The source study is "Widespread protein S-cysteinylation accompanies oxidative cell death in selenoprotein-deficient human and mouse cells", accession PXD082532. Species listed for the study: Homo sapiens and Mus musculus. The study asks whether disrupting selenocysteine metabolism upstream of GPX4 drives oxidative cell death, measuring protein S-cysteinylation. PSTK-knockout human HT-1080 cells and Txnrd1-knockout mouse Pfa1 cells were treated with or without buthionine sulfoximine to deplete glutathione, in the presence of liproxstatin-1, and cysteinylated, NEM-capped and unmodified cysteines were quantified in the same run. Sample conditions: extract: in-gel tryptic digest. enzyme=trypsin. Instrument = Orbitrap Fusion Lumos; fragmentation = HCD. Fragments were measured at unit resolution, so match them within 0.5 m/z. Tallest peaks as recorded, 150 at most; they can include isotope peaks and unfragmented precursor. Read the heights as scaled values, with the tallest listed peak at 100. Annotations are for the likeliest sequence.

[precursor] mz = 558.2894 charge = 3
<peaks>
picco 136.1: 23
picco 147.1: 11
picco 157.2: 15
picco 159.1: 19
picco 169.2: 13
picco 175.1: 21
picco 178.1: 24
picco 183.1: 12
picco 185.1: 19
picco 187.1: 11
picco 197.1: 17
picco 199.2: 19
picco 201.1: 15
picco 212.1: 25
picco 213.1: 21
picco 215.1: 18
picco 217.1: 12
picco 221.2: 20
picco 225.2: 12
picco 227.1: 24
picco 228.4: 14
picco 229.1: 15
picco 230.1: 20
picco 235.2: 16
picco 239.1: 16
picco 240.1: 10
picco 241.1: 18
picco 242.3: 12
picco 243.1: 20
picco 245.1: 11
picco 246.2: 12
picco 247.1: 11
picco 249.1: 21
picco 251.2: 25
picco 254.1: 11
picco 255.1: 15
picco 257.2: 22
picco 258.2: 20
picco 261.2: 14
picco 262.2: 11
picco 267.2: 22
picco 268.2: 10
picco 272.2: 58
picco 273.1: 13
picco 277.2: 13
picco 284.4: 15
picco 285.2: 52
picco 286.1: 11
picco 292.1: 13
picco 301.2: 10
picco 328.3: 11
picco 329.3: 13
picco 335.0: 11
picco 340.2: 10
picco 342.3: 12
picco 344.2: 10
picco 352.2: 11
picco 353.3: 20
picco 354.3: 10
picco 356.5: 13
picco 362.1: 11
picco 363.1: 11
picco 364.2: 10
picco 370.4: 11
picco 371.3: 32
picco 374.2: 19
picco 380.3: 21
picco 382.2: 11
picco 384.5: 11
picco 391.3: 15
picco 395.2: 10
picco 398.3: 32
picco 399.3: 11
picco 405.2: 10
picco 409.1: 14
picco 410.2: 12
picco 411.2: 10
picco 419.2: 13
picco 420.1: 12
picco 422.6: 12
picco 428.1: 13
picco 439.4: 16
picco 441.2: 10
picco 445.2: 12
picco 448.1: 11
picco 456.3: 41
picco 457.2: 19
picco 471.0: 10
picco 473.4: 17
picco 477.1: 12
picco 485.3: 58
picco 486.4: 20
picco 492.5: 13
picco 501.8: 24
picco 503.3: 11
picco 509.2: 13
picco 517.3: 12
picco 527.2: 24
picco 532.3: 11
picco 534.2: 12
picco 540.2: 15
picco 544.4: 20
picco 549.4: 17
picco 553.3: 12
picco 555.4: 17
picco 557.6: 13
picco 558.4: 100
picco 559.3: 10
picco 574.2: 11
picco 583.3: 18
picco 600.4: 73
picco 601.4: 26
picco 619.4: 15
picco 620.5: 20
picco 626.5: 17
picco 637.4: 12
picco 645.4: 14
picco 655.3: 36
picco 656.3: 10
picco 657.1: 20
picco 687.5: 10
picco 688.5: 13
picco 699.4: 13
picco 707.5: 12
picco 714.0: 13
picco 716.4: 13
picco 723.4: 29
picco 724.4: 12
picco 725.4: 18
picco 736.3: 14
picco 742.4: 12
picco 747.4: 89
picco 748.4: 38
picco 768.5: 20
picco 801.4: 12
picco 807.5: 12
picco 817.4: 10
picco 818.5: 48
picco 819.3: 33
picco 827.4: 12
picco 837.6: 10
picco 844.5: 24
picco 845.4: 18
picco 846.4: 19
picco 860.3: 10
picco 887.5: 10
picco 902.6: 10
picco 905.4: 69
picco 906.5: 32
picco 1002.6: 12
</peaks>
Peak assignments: y1 (175.1); y2 (272.2); y3 (371.3); y4 (485.3); y5 (600.4); y6 (747.4); y7 (818.5); y8 (905.4); b2 (285.2); b3 (398.3); b4 (527.2); b5 (655.3); b6 (768.5); y3-H2O (353.3); b2-H2O (267.2); b3-H2O (380.3); b5-H2O (637.4); a2 (257.2); b3 iso1 (399.3); y4 iso1 (486.4); y5 iso1 (601.4); b5 iso1 (656.3); y6 iso1 (748.4); y8 iso1 (906.5)
Potential peptides:
- [Acetyl]-ELLEQISAFDNVPR (prob. 80%)
Measured neutral mass: 1671.846 Da